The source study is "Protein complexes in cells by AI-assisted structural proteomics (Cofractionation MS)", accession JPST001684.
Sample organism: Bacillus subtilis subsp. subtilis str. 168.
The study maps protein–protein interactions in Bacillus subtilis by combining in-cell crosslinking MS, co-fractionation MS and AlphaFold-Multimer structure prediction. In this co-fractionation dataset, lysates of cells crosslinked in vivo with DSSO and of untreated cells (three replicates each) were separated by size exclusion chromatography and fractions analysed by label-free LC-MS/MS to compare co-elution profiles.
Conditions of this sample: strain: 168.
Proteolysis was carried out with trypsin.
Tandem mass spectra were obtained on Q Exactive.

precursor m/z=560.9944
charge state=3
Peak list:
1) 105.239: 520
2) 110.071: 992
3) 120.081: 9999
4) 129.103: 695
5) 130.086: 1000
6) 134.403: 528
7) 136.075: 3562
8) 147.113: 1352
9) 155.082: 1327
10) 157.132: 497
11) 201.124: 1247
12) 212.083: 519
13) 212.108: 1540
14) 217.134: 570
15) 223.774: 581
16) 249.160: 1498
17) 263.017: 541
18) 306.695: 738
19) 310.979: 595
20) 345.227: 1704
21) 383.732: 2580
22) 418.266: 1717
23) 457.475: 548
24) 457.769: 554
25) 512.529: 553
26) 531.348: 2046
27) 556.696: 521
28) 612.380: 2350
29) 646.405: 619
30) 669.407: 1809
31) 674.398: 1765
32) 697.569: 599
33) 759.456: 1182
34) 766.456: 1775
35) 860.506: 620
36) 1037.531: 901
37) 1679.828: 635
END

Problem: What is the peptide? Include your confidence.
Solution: {"YIRLQFTDILGTIK": 0.99}

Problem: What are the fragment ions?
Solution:
120.081: immonium F
136.075: immonium Y
531.348: y5+
674.398: b5+
418.266: y4+
249.160: a2+
147.113: y1+
201.124: y4-NH3++
759.456: y7+
130.086: y1-NH3+
1037.531: b8+
129.103: y1-H2O+
860.506: y8+
646.405: a5+
217.134: b3++

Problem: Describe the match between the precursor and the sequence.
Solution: The theoretical value, m/z 560.9943, yields a relative error of +0.2 ppm.

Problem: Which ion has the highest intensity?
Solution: You are looking at immonium F at m/z 120.081, which corresponds to the immonium ion of phenylalanine.

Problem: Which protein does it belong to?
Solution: Glutamine synthetase (glnA, P12425), residues 20 to 33.

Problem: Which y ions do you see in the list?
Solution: y1, y4, y5, y7 and y8.